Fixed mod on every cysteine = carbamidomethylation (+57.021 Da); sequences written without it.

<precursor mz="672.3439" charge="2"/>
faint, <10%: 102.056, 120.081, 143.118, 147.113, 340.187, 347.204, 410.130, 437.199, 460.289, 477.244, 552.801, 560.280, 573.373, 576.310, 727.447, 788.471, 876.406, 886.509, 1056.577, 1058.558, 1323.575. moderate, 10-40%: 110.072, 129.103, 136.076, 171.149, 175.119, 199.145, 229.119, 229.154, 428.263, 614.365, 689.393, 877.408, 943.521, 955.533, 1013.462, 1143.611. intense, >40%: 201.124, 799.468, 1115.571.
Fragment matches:
mz,ion
175.119,y1
347.204,y3
460.289,y4
573.373,y5
799.468,y7
886.509,y8
943.521,y9
1058.558,y10
1115.571,y11
229.119,b2
201.124,a2
340.187,internal-PEL
102.056,imm E
Candidate: VEGDGSPELLATR
Match confidence: near certain
PTMs: none | Molecular formula: C56H94N16O22 | Calculated monoisotopic mass: 1342.6729 Da | Precursor mass error: +0.3 ppm | Backbone bonds with an ion: 9 of 12 | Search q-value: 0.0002 | Measured neutral mass: 1342.673 Da

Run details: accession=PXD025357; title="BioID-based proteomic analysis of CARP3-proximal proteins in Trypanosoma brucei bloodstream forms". The sample comes from Trypanosoma brucei. Experimental condition: material: cells; time: bloodstream form. For digestion, trypsin was used. Tandem mass spectra were obtained on Q Exactive. Fragment peaks have been charge-reduced to 1+ wherever their charge could be determined.